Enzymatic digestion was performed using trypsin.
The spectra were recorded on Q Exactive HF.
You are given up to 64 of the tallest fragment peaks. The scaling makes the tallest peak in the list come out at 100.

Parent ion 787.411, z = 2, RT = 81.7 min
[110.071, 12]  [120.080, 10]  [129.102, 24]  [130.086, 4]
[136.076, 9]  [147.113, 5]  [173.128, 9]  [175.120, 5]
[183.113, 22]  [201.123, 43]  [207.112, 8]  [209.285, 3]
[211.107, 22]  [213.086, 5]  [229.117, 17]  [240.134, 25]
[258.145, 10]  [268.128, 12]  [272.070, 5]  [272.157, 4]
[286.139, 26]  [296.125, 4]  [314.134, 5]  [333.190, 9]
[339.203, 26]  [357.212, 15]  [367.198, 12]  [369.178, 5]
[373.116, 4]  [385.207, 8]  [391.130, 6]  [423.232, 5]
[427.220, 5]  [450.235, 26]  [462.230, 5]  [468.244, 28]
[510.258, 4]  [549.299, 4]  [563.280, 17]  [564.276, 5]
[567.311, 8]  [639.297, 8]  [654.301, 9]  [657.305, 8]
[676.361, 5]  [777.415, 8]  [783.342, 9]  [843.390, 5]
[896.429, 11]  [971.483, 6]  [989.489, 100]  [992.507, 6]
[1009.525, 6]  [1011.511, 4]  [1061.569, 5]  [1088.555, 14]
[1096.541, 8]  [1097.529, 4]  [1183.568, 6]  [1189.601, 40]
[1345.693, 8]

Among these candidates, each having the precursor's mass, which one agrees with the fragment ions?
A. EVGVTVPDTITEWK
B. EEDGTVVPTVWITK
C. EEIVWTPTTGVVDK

Candidate A. A count of matched b and y ions gives 13 for A, 1 for B and 1 for C.

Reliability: confident, 99%
Ion assignments:
- 129.102: y1-H2O
- 130.086: y1-NH3
- 147.113: y1
- 201.123: a2
- 211.107: b2-H2O
- 213.086: int. PD
- 229.117: b2
- 258.145: a3
- 268.128: b3-H2O
- 286.139: b3
- 296.125: int. PDT-H2O
- 314.134: int. PDT
- 333.190: y2
- 357.212: a4
- 367.198: b4-H2O
- 385.207: b4
- 427.220: int. PDTI
- 462.230: y3
- 468.244: b5-H2O
- 563.280: y4
- 567.311: b6-H2O
- 657.305: int. PDTITE
- 676.361: y5
- 777.415: y6
- 971.483: y8-H2O
- 989.489: y8
- 1088.555: y9
- 1189.601: y10
- 1345.693: y12